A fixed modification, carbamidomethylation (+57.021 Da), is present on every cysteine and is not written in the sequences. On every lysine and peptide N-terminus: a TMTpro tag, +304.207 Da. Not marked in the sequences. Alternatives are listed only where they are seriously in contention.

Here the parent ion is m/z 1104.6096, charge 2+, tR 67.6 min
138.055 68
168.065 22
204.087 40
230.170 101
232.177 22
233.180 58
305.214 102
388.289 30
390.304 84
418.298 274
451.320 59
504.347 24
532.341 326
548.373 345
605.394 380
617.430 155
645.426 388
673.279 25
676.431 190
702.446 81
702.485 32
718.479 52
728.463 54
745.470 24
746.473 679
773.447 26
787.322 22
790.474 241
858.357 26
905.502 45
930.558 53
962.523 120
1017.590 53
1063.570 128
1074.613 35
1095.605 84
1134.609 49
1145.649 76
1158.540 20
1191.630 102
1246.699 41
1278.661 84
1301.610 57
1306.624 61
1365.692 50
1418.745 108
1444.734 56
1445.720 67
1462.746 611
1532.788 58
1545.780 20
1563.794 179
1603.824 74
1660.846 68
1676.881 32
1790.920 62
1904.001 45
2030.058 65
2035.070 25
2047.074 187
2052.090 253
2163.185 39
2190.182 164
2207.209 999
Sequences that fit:
- LNITPSSGATGN[Deamidated]NAGPK - 0.99
PTMs: deamidation on N12 | Mass error: +0.2 ppm | Matched intensity: 70% | Precursor neutral mass: 2207.205 Da
Assignments:
y1: 451.320
y2: 548.373
y3: 605.394
y4: 676.431
y5: 790.474
y6: 905.502
y7: 962.523
y8: 1063.570
y9: 1134.609
y10: 1191.630
y11: 1278.661
y12: 1365.692
y13: 1462.746
y14: 1563.794
y15: 1676.881
y16: 1790.920
b1: 418.298
b2: 532.341
b3: 645.426
b4: 746.473
b6: 930.558
b7: 1017.590
b8: 1074.613
b9: 1145.649
b10: 1246.699
b12: 1418.745
b13: 1532.788
b14: 1603.824
b15: 1660.846
y5-17: 773.447
y13-18: 1444.734
y13-17: 1445.720
y14-18: 1545.780
b4-18: 728.463
a1: 390.304
a2: 504.347
a3: 617.430
a4: 718.479
parent-18^2: 1095.605
cleaved tag: 305.214

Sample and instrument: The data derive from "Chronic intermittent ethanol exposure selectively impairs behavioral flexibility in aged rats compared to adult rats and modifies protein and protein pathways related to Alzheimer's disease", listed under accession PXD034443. The sample comes from Rattus norvegicus. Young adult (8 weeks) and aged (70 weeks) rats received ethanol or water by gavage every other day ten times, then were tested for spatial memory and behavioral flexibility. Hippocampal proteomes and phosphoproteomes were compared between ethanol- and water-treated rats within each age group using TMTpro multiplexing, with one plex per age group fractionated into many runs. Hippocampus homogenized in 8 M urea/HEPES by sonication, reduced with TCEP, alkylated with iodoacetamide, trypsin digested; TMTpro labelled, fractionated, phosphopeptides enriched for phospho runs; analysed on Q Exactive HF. The digesting enzyme was trypsin. Run on Q Exactive HF.